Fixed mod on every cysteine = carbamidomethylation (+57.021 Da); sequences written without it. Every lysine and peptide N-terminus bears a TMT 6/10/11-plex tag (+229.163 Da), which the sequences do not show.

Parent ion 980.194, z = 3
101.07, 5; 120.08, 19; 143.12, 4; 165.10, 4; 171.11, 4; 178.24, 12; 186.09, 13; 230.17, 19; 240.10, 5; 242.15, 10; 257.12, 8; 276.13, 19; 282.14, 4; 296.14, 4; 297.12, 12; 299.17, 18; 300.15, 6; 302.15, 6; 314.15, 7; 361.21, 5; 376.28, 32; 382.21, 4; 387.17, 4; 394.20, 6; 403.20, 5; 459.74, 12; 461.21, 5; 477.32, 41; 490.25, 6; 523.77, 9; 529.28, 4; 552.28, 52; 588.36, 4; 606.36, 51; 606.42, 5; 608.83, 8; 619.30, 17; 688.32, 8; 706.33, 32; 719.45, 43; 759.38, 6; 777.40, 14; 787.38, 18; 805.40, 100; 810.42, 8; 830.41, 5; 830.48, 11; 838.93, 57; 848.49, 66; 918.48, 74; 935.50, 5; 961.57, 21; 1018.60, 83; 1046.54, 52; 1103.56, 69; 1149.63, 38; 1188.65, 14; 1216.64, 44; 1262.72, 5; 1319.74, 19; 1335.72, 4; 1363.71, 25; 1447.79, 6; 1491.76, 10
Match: MEESVIQGLFQQGLMGIEIETK, high, 99%
Modifications: only the fixed ones
Matched intensity: 82%
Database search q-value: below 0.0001
Protein's organism: Felis catus
Neutral mass: 2937.560 Da
Residues whose order the peaks leave open: none
Interpreted peaks: b5 at 805.40, y7 at 1018.60, b6 at 918.48, b8 at 1103.56, y5 at 848.49, b7 at 1046.54, y3 at 606.36, b9 at 1216.64, y4 at 719.45, y2 at 477.32, y8 at 1149.63, b4 at 706.33, y1 at 376.28, b10 at 1363.71, y6 at 961.57, int. FQ at 276.13, tag ion at 230.17, y10 at 1319.74, imm. F at 120.08, b5-H2O at 787.38, int. IQG at 299.17, b3 at 619.30, a5 at 777.40, a9 at 1188.65, int. QG at 186.09, y5-H2O at 830.48, int. IQ at 242.15, b11 at 1491.76, int. QQ at 257.12, b4-H2O at 688.32, int. QQG at 314.15, b2 at 490.25, int. GIE at 300.15, y11 at 1447.79, int. GLM at 302.15, y9 at 1262.72, b1 at 361.21, int. FQQG at 461.21, imm. Q at 101.07, a10 at 1335.72, y3-H2O at 588.36, int. GL-CO at 143.12, int. GIE-H2O at 282.14, int. GL at 171.11

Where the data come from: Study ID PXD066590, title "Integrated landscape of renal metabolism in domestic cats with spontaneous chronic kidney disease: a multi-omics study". Origin (species): Felis catus. The sample: material: kidney cortex. Digestion: trypsin. Mass spectrometer: Orbitrap Fusion Lumos.